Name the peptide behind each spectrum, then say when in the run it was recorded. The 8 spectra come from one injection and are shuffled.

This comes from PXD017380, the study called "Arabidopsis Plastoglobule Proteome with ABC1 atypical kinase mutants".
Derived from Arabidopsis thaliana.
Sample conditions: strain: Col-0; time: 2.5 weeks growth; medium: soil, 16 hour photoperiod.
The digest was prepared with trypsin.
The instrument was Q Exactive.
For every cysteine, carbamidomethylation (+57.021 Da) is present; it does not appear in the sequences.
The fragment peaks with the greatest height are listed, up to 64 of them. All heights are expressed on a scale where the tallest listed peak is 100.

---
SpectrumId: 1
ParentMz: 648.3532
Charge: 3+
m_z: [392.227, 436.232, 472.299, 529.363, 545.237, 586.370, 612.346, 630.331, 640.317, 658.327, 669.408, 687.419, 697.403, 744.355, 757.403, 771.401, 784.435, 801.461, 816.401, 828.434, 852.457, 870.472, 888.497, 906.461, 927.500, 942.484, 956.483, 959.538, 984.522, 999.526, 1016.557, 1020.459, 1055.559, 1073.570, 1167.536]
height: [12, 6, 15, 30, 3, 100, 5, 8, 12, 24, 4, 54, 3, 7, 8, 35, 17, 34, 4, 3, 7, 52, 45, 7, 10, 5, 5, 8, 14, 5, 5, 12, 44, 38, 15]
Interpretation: LDDKWLVGGASNTGGAILR, probability 0.99
Matched peaks: 392.227 (y8-H2O²⁺), 436.232 (y9-NH3²⁺), 545.237 (int. DDKW), 586.370 (y6), 630.331 (a5), 640.317 (b5-H2O), 658.327 (b5), 669.408 (y7-H2O), 687.419 (y7), 771.401 (b6), 784.435 (y8-NH3), 801.461 (y8), 828.434 (b17²⁺), 852.457 (b7-H2O), 870.472 (b7), 888.497 (y9), 927.500 (b8), 959.538 (y10), 984.522 (b9), 999.526 (y11-NH3), 1016.557 (y11), 1055.559 (b10), 1073.570 (y12)
Elution time: 35.7 minutes

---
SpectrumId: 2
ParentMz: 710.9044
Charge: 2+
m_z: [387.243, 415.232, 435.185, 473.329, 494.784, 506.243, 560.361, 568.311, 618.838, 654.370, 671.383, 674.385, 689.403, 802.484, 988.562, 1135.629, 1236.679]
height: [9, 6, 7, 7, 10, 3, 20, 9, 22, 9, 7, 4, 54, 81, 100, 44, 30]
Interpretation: IATFWIESGRLK, probability 0.99
Matched peaks: 415.232 (b4-H2O), 494.784 (y8²⁺), 506.243 (int. ATFW), 560.361 (y5), 568.311 (y9²⁺), 618.838 (y10²⁺), 654.370 (y11²⁺), 671.383 (y6-H2O), 689.403 (y6), 802.484 (y7), 988.562 (y8), 1135.629 (y9), 1236.679 (y10)
Elution time: 34.4 minutes

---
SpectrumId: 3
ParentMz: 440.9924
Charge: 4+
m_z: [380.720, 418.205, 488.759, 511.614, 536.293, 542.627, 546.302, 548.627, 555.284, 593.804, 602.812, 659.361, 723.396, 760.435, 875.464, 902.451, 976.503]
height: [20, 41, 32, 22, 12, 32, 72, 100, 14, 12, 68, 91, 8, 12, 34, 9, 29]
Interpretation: VESKLDLTDTIKDGAR, probability 0.99
Matched peaks: 380.720 (y7²⁺), 418.205 (y4), 488.759 (y9²⁺), 511.614 (y14³⁺), 536.293 (y10-H2O²⁺), 546.302 (y5), 593.804 (y11-H2O²⁺), 602.812 (y11²⁺), 659.361 (y12²⁺), 723.396 (y13²⁺), 760.435 (y7), 875.464 (y8), 976.503 (y9)
Elution time: 28.8 minutes

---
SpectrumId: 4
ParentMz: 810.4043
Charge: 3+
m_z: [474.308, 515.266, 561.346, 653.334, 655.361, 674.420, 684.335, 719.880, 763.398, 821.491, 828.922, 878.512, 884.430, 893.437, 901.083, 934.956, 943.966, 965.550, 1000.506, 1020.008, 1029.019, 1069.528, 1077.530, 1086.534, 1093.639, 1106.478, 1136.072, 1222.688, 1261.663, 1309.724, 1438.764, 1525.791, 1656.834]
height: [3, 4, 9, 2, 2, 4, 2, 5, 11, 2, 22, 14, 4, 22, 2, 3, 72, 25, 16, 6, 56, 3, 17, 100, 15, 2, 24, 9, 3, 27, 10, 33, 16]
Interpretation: SAVDGLTEMSESEKSGFISLVSR, probability 0.99
Matched peaks: 474.308 (y4), 561.346 (y5), 655.361 (y12²⁺), 674.420 (y6), 719.880 (y13²⁺), 763.398 (y14²⁺), 821.491 (y7), 828.922 (y15²⁺), 878.512 (y8), 884.430 (y16-H2O²⁺), 893.437 (y16²⁺), 934.956 (y17-H2O²⁺), 943.966 (y17²⁺), 965.550 (y9), 1000.506 (y18²⁺), 1020.008 (y19-H2O²⁺), 1029.019 (y19²⁺), 1077.530 (y20-H2O²⁺), 1086.534 (y20²⁺), 1093.639 (y10), 1136.072 (y21²⁺), 1222.688 (y11), 1309.724 (y12), 1438.764 (y13), 1525.791 (y14), 1656.834 (y15)
Elution time: 39.1 minutes

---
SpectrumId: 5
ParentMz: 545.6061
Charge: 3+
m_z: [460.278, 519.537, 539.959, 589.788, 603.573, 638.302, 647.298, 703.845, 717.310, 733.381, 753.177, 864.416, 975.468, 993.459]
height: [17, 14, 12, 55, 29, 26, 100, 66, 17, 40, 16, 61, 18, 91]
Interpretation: EVIDGKEMSGEELAK, probability 0.99
Matched peaks: 460.278 (y4), 589.788 (y11²⁺), 638.302 (y12-H2O²⁺), 647.298 (y12²⁺), 703.845 (y13²⁺), 733.381 (y7), 864.416 (y8), 993.459 (y9)
Elution time: 27.6 minutes

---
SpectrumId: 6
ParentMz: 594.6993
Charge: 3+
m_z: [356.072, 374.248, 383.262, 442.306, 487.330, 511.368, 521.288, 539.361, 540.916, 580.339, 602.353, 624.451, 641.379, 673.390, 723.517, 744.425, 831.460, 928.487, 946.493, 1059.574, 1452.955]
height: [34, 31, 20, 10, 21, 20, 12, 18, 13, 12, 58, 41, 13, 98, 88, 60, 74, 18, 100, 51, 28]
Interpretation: LKVLGLVLDSAADIAGVK, probability 0.99
Matched peaks: 374.248 (y4), 487.330 (y5), 511.368 (b5), 521.288 (y11-H2O²⁺), 602.353 (y6), 624.451 (b6), 673.390 (y7), 723.517 (b7), 744.425 (y8), 831.460 (y9), 928.487 (y10-H2O), 946.493 (y10), 1059.574 (y11)
Elution time: 42.4 minutes

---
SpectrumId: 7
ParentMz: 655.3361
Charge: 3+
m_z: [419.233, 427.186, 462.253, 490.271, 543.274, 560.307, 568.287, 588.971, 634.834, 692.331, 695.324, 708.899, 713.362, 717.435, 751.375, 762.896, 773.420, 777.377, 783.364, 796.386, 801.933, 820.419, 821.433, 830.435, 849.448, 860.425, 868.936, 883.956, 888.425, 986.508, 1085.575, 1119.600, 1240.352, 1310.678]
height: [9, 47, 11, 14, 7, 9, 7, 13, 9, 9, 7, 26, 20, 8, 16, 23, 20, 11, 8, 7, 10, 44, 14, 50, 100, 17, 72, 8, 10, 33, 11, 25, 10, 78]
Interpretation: INPDVDPQVHPYVATGNK, probability 0.99
Matched peaks: 419.233 (y4), 427.186 (int. PDVD), 490.271 (y5), 713.362 (y13²⁺), 751.375 (b7), 762.896 (y14²⁺), 820.419 (y15²⁺), 849.448 (y8), 860.425 (y16-NH3²⁺), 868.936 (y16²⁺), 986.508 (y9), 1085.575 (y10), 1310.678 (y12)
Elution time: 28.6 minutes

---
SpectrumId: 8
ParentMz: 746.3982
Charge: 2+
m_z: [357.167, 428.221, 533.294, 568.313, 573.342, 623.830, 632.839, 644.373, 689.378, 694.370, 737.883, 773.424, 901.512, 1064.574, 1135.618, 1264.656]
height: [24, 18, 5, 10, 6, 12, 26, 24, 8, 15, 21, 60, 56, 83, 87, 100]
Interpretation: NLEAYKEALEGVR, probability 0.99
Matched peaks: 428.221 (b4), 568.313 (y10²⁺), 573.342 (y5), 623.830 (y11-H2O²⁺), 632.839 (y11²⁺), 644.373 (y6), 689.378 (y12²⁺), 737.883 (precursor-NH3²⁺), 773.424 (y7), 901.512 (y8), 1064.574 (y9), 1135.618 (y10), 1264.656 (y11)
Elution time: 32.7 minutes